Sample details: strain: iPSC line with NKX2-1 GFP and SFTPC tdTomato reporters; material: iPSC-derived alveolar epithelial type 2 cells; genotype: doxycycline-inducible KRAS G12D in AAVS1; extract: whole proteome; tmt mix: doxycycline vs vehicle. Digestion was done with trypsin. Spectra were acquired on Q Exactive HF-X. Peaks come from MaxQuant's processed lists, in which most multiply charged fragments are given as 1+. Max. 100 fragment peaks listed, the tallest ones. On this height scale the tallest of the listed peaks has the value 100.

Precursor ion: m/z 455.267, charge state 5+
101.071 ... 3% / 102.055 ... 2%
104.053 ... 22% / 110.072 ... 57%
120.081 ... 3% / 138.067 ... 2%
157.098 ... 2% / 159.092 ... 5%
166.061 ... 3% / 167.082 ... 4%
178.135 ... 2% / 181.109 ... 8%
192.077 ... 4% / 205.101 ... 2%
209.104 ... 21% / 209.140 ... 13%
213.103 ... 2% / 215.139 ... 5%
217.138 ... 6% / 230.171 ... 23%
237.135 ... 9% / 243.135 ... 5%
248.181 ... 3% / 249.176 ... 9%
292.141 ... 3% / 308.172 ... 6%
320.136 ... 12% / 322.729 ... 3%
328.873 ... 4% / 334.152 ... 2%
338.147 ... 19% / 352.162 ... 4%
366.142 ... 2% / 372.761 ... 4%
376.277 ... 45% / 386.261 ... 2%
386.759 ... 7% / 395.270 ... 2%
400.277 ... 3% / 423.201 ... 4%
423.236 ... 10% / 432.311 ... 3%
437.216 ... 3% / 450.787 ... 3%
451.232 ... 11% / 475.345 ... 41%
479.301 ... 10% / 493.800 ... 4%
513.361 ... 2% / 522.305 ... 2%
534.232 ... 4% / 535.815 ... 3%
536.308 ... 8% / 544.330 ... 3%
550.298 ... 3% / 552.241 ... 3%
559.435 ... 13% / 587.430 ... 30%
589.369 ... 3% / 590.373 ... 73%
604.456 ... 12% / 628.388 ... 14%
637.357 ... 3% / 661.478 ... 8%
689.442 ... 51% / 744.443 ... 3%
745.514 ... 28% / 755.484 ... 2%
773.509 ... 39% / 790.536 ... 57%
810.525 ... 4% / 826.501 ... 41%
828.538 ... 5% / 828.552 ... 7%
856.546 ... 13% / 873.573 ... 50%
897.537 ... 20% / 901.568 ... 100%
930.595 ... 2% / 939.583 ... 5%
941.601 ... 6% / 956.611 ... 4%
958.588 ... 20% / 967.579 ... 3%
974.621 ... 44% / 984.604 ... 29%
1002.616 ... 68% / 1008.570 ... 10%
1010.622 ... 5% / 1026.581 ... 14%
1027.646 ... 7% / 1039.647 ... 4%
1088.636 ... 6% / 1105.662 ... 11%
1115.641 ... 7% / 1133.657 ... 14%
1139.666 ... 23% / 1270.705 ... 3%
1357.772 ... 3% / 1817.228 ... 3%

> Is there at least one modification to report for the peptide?
Yes, it carries a TMT 6/10/11-plex tag on the N-terminus, a TMT 6/10/11-plex tag on K1 and a TMT 6/10/11-plex tag on K13.

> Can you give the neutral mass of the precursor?
Computed: 2271.299 Da. Method: (m/z − 1.00728) × 5.

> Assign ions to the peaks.
* 376.277 = y1
* 475.345 = y2
* 590.373 = y3
* 689.442 = y4
* 826.501 = y5
* 897.537 = y6
* 1026.581 = y7
* 1139.666 = y8
* 1270.705 = y9
* 587.430 = b1
* 773.509 = b2
* 901.568 = b3
* 1002.616 = b4
* 1133.657 = b5
* 1008.570 = y7-H2O
* 984.604 = b4-H2O
* 1115.641 = b5-H2O
* 1357.772 = b7-H2O
* 559.435 = a1
* 745.514 = a2
* 873.573 = a3
* 974.621 = a4
* 1105.662 = a5
* 181.109 = internal AH-CO
* 209.104 = internal AH
* 209.140 = internal HV-CO
* 215.139 = internal IE-CO
* 237.135 = internal HV
* 243.135 = internal IE
* 308.172 = internal AHV
* 320.136 = internal EAH-H2O
* 338.147 = internal EAH
* 352.162 = internal HVD
* 423.201 = internal AHVD
* 437.216 = internal EAHV
* 451.232 = internal IEAH
* 101.071 = Q immonium
* 102.055 = E immonium
* 104.053 = M immonium
* 110.072 = H immonium
* 159.092 = W immonium
* 230.171 = intact tag

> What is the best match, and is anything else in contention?
(tmt)-K(tmt)WQTMIEAHVDVK(tmt) (confidence 0.99)

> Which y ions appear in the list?
y1, y2, y3, y4, y5, y6, y7, y8 and y9.

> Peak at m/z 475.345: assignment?
The peak at m/z 475.345 is the ion y2, which here means the last 2 residues (VK), charge 1+.